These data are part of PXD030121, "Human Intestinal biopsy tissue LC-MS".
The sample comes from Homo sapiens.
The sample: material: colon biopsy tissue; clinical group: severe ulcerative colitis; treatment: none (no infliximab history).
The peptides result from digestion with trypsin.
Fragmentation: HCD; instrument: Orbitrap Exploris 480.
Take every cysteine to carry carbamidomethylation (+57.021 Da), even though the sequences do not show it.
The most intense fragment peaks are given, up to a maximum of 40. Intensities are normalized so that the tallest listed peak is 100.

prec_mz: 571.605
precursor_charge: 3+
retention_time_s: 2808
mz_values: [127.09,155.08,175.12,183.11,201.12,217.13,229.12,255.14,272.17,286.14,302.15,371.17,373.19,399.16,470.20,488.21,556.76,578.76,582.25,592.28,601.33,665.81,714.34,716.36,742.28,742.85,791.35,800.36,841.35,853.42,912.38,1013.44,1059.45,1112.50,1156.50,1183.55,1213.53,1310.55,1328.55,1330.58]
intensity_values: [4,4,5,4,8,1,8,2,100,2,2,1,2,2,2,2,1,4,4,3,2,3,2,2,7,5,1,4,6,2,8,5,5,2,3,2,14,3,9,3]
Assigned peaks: 272.17 = y2, 1213.53 = b11, 229.12 = b2, 201.12 = a2, 1013.44 = y8, 175.12 = y1, 742.85 = y13(2+), 800.36 = y14(2+), 127.09 = internal-GP-CO, 155.08 = internal-GP, 592.28 = y10(2+), 665.81 = y11(2+), 373.19 = internal-GPFA, 853.42 = y7, 255.14 = y2-NH3, 601.33 = y5, 286.14 = b3, 302.15 = internal-GPF, 716.36 = y6, 1183.55 = y10, 714.34 = y12(2+), 791.35 = y14-H2O(2+)
Candidate: LDGPFAVCHDTLDPR, probability 99%
Modified residues: only the fixed ones
Molecular formula: C74H113N21O24S
Theoretical neutral mass: 1711.7988 Da
Intensity explained: 72%
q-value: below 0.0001
Protein's organism: Homo sapiens
Precursor neutral mass: 1711.793 Da
Order not fixed by the main ion series: A6-V7, L12-D13